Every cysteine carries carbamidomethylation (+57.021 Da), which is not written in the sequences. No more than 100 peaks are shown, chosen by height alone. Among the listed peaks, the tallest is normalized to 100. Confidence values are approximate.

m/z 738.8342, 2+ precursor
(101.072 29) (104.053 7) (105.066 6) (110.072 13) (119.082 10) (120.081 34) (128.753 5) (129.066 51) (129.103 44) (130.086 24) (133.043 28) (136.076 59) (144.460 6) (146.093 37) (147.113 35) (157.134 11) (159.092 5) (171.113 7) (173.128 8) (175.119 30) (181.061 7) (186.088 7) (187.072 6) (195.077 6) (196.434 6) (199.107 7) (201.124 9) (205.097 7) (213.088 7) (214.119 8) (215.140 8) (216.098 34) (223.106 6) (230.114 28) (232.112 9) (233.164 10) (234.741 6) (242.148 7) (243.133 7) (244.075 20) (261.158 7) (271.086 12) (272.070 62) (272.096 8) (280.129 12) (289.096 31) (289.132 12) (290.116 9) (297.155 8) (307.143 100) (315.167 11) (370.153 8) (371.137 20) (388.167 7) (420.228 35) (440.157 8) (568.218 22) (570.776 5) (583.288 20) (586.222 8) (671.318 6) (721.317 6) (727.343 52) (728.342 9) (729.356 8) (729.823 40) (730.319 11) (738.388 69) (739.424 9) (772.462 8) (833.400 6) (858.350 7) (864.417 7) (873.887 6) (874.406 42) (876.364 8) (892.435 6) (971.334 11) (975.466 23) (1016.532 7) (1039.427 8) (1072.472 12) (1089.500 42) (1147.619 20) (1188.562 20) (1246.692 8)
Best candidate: QCVNTFGSYICK, near certain, 99%
Elemental formula: C63H97N17O20S2
Calculated monoisotopic mass: 1475.6537 Da
Backbone bonds with an ion: 9 of 11
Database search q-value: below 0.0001
Organism: Homo sapiens
Order not fixed by the main ion series: Q1-C2, G7-S8
Identified fragments: a1+ 101.072, imm(F) 120.081, y1-H2O+ 129.103, y1-NH3+ 130.086, imm(C(cam)) 133.043, imm(Y) 136.076, y1+ 147.113, FG internal 205.097, VN internal 214.119, NT internal 216.098, b2-H2O+ 271.086, b2-NH3+ 272.070, b2+ 289.096, y2-H2O+ 289.132, y2-NH3+ 290.116, VNT-H2O internal 297.155, y2+ 307.143, VNT internal 315.167, b3-H2O+ 370.153, b3-NH3+ 371.137, b3+ 388.167, y3+ 420.228, y4+ 583.288, b5-NH3+ 586.222, y6+ 727.343, y6+ isotope 728.342, p-H2O++ 729.823, p-H2O++ isotope 730.319, y7+ 874.406, b8-H2O+ 876.364, y8+ 975.466, b9-H2O+ 1039.427, y9-NH3+ 1072.472, y9+ 1089.500, y10+ 1188.562

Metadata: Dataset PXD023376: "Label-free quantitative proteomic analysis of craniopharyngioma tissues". organism=Homo sapiens. Conditions of this sample: material: tumor tissue; clinical group: adamantinomatous craniopharyngioma. The protease used was trypsin. Fragment spectra were generated by HCD and measured on Q Exactive Plus.